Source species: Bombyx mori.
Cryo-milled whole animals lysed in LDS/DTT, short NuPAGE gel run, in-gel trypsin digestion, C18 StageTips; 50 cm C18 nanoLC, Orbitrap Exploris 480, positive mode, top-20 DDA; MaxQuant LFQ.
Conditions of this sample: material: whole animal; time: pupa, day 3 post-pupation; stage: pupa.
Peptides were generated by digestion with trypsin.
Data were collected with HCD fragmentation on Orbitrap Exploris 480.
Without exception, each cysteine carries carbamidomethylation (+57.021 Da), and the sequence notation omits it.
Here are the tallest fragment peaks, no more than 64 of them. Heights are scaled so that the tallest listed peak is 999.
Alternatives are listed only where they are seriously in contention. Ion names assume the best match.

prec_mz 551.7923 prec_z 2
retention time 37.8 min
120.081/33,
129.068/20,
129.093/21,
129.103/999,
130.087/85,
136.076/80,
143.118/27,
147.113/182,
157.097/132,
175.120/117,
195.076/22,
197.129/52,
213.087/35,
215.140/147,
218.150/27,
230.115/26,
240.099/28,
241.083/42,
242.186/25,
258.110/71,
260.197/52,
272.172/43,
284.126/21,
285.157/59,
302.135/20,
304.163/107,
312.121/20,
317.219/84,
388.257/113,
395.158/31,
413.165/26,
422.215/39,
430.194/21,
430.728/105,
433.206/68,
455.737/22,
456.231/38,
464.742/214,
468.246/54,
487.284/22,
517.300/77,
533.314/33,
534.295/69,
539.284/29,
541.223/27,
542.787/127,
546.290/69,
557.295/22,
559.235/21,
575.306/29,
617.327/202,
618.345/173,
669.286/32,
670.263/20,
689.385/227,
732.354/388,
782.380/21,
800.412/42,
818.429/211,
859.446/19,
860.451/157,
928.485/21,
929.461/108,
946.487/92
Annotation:
mz,ion
147.11,y1 +K
260.20,y2 +I
317.22,y3 +G
388.26,y4 +A
517.30,y5 +E
618.35,y6 +T
689.39,y7 +A
818.43,y8 +E
946.49,y9 +Q
157.10,b2 +GV
285.16,b3 +Q
130.09,y1-NH3
242.19,y2-H2O
800.41,y8-H2O
928.49,y9-H2O
929.46,y9-NH3
464.74,y9-H2O 2+
129.10,a2
542.79,parent-H2O 2+
129.07,internal AG
230.12,internal QE-CO
240.10,internal QE-H2O
258.11,internal QE
284.13,internal EAT-H2O
302.14,internal EAT
430.19,internal QEAT
Peptide candidates:
- GVQEATEAGIK (0.99)
Molecular formula: C46H79N13O18 | Calculated mass: 1101.5666 Da | Matched intensity: 58% | Bonds covered: 9 of 10 | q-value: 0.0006 | Protein: Methionine aminopeptidase 2 (A0A8R2AKR1) | Taxon: Bombyx mori | Precursor neutral mass: 1101.570 Da | Residues the ladder does not order: G1-V2